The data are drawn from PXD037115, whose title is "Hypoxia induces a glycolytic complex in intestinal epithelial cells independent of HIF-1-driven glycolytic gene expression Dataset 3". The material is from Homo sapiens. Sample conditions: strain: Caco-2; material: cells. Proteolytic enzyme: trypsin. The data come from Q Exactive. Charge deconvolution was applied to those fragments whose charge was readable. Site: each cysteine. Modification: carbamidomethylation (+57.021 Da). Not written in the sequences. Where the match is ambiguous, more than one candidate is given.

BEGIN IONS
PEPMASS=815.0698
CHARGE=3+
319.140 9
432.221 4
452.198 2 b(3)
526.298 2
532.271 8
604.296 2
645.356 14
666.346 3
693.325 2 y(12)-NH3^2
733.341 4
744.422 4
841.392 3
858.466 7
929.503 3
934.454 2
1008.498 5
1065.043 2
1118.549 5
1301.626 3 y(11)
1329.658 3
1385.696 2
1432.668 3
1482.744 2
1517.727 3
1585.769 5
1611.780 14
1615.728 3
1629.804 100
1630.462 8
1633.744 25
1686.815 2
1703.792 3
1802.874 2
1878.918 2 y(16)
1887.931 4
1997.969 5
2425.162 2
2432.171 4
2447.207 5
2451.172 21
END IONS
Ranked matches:
- CKYISLIYTNYEAGKDDYVK (confidence 60%)